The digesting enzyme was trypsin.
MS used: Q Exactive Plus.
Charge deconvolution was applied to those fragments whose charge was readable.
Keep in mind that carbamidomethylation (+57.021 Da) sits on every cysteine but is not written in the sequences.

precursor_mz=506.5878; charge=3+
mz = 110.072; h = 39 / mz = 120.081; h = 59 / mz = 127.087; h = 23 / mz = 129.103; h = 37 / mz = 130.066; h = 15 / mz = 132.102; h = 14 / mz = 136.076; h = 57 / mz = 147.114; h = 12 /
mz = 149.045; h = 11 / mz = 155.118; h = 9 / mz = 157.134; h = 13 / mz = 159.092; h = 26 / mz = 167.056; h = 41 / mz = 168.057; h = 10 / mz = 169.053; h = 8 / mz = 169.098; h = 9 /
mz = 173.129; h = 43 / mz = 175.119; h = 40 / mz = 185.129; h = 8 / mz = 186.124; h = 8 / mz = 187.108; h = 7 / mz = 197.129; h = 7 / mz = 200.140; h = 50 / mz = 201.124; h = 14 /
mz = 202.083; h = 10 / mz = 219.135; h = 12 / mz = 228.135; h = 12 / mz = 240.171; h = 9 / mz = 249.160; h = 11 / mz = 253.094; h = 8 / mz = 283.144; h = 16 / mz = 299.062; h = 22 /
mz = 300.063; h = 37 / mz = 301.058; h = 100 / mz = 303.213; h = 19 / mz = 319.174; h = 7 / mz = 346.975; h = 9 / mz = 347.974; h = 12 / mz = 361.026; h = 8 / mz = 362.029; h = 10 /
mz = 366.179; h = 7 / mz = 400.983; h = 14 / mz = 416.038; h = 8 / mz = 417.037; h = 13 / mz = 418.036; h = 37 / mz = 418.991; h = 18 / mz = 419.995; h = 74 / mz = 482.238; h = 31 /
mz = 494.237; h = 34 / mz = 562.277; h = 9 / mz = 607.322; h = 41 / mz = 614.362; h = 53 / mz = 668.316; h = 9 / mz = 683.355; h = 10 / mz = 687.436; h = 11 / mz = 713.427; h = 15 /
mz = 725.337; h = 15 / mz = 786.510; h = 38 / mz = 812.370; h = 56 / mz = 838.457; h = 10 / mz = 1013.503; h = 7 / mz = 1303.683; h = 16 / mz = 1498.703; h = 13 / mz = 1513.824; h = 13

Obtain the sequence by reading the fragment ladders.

The precursor at m/z 506.5878, charge 3+, has a neutral mass of 1516.742 Da.

y ions in order from the C-terminus, measured from water plus a proton (19.018):
y1 175.119: +156.101 = R
y3 319.174: +144.055 = a gap that may be G + S (this step gives no order)
y4 482.238: +163.064 = Y
y5 668.316: +186.078 = W
y6 725.337: +57.021 = G
y7 812.370: +87.033 = S
From the end of the y ladder to the whole peptide (MH+): 705.38 = a stretch of undetermined residues

b fragments, read from the N-terminus, starting with one proton (1.007):
b2 253.094: +252.087 = a gap that may be D + H (this step gives no order)
b3 366.179: +113.085 = L/I
b4 494.237: +128.058 = Q
b5 607.322: +113.085 = L/I

Between the cleavages of b 607.322 and y 812.370, by the precursor mass: 99.06 = V

Putting the steps together: {252.087}LQLVSGWY{144.055}R. This is not a full sequence. Mass does not tell L from I, so L stands for either.

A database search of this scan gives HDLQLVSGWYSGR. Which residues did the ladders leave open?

HD accounts for the 252.087 gap (calc. 252.086).
SG accounts for the 144.055 gap (calc. 144.053).
Peptide mass: 1516.742 Da (calculated).

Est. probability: 0.99
Fragment ions: {"110.072": "imm. H", "136.076": "imm. Y", "159.092": "imm. W", "175.119": "y1", "253.094": "b2", "319.174": "y3", "366.179": "b3", "482.238": "y4", "494.237": "b4", "607.322": "b5", "668.316": "y5", "725.337": "y6", "812.370": "y7"}